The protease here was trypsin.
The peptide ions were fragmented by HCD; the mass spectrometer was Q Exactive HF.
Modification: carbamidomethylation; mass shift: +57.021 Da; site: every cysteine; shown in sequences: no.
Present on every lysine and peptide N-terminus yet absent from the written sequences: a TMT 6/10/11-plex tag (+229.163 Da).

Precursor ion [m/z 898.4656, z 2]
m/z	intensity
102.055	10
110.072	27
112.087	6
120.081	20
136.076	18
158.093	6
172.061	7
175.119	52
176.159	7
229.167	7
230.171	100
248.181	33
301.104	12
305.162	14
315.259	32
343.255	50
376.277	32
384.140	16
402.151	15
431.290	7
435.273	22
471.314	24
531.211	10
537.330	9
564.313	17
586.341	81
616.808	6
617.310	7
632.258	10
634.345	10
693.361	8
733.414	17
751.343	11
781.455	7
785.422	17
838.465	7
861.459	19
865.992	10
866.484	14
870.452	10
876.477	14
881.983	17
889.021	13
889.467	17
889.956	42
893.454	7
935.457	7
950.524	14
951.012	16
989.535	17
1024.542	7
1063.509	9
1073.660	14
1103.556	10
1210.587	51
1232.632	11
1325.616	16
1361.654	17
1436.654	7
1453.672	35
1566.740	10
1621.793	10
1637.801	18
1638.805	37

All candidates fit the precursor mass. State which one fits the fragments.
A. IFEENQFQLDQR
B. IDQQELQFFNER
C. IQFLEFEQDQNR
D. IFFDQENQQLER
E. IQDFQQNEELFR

E

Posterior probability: 0.99
Explained peaks:
175.119	y1 +R
435.273	y3 +LF
564.313	y4 +E
693.361	y5 +E
935.457	y7 +QN
1063.509	y8 +Q
1210.587	y9 +F
1325.616	y10 +D
1453.672	y11 +Q
343.255	b1 +I
471.314	b2 +Q
586.341	b3 +D
733.414	b4 +F
861.459	b5 +Q
989.535	b6 +Q
1103.556	b7 +N
1232.632	b8 +E
1361.654	b9 +E
1621.793	b11 +LF
158.093	y1-17
305.162	y2-17
1436.654	y11-17
315.259	a1
889.467	precursor-18^2
889.956	precursor-17^2
102.055	immonium E
112.087	immonium R-17
120.081	immonium F
230.171	whole tag